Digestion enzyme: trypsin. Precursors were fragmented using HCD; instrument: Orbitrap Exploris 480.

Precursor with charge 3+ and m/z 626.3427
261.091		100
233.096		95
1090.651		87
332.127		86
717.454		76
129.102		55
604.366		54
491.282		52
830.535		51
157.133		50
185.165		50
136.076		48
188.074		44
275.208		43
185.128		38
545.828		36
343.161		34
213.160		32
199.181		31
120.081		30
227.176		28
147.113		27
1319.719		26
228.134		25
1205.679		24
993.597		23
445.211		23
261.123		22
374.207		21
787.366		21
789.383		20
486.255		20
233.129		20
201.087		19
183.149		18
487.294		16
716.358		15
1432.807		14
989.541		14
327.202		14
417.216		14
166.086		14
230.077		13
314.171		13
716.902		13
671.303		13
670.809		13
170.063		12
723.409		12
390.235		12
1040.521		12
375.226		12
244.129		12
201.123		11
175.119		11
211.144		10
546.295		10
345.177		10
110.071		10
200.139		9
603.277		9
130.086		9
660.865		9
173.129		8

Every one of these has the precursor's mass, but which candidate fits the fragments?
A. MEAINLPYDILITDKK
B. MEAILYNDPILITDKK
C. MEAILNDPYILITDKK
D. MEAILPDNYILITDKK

It is C, MEAILNDPYILITDKK. Series b and y, matched ions: 13 for A, 13 for B, 18 for C and 14 for D.

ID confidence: 0.99
Explained peaks: y1 147.113, y2 275.208, y3 390.235, y4 491.282, y5 604.366, y6 717.454, y7 830.535, y8 993.597, y9 1090.651, y9++ 545.828, y10 1205.679, y11 1319.719, y12 1432.807, y12++ 716.902, b2 261.091, b3 332.127, b4 445.211, b7 787.366, y1-H2O 129.102, y1-NH3 130.086, a2 233.096, a4 417.216, AI-CO internal 157.133, AI internal 185.128, IL-CO internal 199.181, LN-CO internal 200.139, EA internal 201.087, IL internal 227.176, LN internal 228.134, ND internal 230.077, PY-CO internal 233.129, DK internal 244.129, PY internal 261.123, EAI internal 314.171, LND internal 343.161, TDK internal 345.177, PYI internal 374.207, PYIL internal 487.294, immonium Y 136.076